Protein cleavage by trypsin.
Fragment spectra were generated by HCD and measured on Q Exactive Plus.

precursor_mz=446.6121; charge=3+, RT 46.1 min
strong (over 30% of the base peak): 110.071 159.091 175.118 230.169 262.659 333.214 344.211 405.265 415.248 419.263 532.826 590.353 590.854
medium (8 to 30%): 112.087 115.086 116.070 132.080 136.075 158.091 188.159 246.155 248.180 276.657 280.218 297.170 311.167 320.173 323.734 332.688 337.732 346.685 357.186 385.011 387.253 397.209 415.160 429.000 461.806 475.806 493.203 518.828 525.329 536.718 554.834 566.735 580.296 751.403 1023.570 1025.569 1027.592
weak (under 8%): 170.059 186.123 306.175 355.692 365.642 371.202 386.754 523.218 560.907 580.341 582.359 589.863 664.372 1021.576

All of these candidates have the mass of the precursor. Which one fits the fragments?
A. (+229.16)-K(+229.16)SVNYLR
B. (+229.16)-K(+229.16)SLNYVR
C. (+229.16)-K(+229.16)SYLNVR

C. Matched b and y fragment ions: 6 for A, 7 for B and 9 for C.

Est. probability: 99%
Annotated peaks:
ion	m/z
y1+	175.118
whole tag	230.169
b5++	532.826
b3++	419.263
y1-NH3+	158.091
b4++	475.806
immonium Y	136.075
b2++	337.732
y5++	332.688
immonium R-NH3	112.087
y6+	751.403
y5+	664.372
y3-NH3+	371.202
b6++	582.359